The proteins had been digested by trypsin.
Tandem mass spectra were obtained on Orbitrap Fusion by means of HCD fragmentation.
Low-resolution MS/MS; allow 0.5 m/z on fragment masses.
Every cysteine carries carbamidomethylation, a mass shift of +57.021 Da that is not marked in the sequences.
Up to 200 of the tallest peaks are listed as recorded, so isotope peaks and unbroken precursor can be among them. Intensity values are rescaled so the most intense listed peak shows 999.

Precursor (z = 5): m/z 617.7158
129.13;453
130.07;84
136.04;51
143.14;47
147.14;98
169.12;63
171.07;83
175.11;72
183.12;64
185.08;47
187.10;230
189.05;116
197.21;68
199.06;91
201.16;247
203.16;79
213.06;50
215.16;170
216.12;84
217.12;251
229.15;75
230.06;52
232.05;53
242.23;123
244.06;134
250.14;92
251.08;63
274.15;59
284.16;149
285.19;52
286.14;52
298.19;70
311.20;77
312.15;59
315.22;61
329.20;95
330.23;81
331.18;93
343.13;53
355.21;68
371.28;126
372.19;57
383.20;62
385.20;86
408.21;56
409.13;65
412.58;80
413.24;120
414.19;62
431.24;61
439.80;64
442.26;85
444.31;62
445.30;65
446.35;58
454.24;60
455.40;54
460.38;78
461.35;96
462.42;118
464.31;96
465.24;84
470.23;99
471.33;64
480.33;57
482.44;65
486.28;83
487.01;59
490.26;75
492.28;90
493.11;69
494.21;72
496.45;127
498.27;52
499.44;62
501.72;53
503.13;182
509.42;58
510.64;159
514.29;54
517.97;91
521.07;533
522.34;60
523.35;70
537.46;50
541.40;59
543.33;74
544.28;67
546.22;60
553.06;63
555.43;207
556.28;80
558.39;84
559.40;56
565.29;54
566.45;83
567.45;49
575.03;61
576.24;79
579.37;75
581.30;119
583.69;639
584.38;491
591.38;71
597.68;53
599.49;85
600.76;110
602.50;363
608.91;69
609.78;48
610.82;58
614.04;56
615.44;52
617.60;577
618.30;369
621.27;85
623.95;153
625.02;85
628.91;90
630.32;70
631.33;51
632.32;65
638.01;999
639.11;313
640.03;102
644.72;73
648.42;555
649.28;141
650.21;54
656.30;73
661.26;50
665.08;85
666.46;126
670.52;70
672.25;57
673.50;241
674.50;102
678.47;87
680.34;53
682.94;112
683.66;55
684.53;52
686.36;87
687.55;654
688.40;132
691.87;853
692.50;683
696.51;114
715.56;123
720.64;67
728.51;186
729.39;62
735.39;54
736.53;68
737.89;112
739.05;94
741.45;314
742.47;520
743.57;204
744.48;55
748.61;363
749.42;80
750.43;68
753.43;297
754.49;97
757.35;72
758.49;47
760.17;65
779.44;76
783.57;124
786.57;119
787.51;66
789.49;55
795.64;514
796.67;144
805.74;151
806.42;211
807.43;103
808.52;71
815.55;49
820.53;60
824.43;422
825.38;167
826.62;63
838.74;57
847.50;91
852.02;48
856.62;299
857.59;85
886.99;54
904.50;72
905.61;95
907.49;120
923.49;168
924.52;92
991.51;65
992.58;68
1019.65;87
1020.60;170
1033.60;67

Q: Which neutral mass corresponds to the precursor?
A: 3083.543 Da; that is (m/z − 1.00728) times 5.

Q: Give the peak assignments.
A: 147.14 is y1 +K, 579.37 is y4 +RFE, 666.46 is y5 +S, 753.43 is y6 +S, 824.43 is y7 +A, 923.49 is y8 +V, 691.87 is y13(2+), 748.61 is y14(2+) +L, 856.62 is y16(2+) +TD, 242.23 is b2 +LK, 371.28 is b3 +E, 470.23 is b4 +V, 783.57 is b7 +LAE, 496.45 is b9(2+) +HA, 602.50 is b11(2+) +PD, 638.01 is b12(2+) +A, 687.55 is b13(2+) +V, 737.89 is b14(2+) +T, 795.64 is b15(2+) +D, 129.13 is y1-18, 555.43 is y10(2+) or a5, 648.42 is y12(2+) or y5-18, 754.49 is y6+i, 825.38 is y7+i, 924.52 is y8+i

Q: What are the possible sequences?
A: LKEVLAEHAPDAVTDLSEGGEVASSRFEK [99%]

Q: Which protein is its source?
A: LytTR family DNA-binding domain-containing protein (N4G62_15740, A0ABU5LUU1, Sphingomonas sanguinis), residues 132 to 160.

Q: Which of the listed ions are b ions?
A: b2, b3, b4, b7, b9, b11, b12, b13, b14 and b15.

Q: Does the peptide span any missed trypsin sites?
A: 2 left uncut: after K2 and R26.